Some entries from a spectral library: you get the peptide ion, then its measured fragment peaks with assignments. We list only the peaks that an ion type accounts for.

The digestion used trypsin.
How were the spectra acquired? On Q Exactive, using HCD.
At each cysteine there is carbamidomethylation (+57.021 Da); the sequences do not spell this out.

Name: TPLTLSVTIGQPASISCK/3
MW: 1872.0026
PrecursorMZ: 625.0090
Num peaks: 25
183.113 8 int. LS-H2O
183.149 16 int. PL-CO
187.107 30 int. SV
187.144 11 int. LT-CO
199.108 6 b2
201.123 14 int. LS
211.144 14 int. PL
215.139 14 int. LT
238.119 13 int. PAS-H2O
248.070 7 int. SC
256.129 34 int. PAS
294.181 29 b3-H2O
307.143 26 y2
312.192 29 b3
381.696 11 y7(2+)
394.174 63 y3
395.230 10 b4-H2O
413.238 12 b4
507.257 28 y4
526.323 11 b5
594.289 38 y5
613.351 30 b6
665.327 39 y6
694.410 14 b7-H2O
762.381 100 y7
P(correct): 0.99